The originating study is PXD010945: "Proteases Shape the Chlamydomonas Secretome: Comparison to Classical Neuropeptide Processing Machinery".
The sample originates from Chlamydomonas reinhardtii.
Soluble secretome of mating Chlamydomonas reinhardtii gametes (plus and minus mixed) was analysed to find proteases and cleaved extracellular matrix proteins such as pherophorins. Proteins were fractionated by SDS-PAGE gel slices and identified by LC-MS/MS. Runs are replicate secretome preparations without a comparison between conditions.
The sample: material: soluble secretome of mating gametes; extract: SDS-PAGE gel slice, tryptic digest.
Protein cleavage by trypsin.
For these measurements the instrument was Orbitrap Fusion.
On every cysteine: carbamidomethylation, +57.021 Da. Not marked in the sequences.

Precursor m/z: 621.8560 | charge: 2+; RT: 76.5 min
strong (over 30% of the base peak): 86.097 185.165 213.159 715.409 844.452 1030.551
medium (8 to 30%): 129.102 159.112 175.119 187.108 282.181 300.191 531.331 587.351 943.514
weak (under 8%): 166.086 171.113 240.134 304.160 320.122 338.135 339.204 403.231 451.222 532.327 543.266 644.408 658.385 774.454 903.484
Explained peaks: 86.097 -> imm. L/I, 159.112 -> VS-CO internal, 175.119 -> y1, 185.165 -> a2, 187.108 -> VS internal, 213.159 -> b2, 282.181 -> b3-H2O, 300.191 -> b3, 304.160 -> y2, 403.231 -> y3, 587.351 -> y5, 658.385 -> y6, 715.409 -> y7, 844.452 -> y8, 943.514 -> y9, 1030.551 -> y10
Top candidate: IVSVEGAALVER 0.99
Molecular formula: C54H95N15O18 | Precursor error: -0.4 ppm | Bond coverage: 9 of 11 | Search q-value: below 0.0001 | Species: Chlamydomonas reinhardtii | Order not shown by the fragments: I1-V2, A8-L9